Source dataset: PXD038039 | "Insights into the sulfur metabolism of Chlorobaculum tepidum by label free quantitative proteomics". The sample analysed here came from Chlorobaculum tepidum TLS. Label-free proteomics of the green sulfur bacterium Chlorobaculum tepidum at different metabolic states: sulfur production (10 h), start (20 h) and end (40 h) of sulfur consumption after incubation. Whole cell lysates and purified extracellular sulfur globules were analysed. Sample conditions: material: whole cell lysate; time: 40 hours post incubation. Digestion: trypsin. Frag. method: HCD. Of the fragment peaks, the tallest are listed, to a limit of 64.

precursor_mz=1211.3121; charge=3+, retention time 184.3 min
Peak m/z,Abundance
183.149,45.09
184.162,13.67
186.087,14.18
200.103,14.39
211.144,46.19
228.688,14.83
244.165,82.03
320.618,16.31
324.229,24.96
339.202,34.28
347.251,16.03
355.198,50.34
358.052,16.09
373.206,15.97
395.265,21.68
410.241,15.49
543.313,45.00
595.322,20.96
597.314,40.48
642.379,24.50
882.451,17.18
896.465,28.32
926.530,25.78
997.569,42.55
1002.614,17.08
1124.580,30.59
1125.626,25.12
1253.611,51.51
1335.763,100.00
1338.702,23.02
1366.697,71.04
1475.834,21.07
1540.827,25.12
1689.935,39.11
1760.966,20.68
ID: FVGHGVGLELDELPLLAQGFGM(+15.99)PLQAGQVVAVEPK
Confidence: 90%
Modifications: oxidation on M22; Error: +0.7 ppm; Backbone bonds with an ion: 15 of 34; Protein match: Peptidase, M24 family protein (CT2145, Q8KAL1); Residues: 318-352; Taxon: Chlorobaculum tepidum
Peak identities: [(183.149, "internal LP-CO"), (186.087, "internal QG"), (200.103, "internal AQ"), (211.144, "internal LP"), (244.165, "y2"), (324.229, "internal LPL"), (339.202, "internal PLQ"), (355.198, "y3-H2O"), (373.206, "y3"), (395.265, "internal PLLA"), (410.241, "internal PLQA"), (543.313, "y5"), (595.322, "internal PLQAGQ"), (597.314, "b6"), (642.379, "y6"), (896.465, "b9"), (926.530, "y9"), (997.569, "y10"), (1124.580, "b11"), (1125.626, "y11"), (1253.611, "b12"), (1335.763, "y13"), (1338.702, "a13"), (1366.697, "b13"), (1689.935, "b16"), (1760.966, "b17")]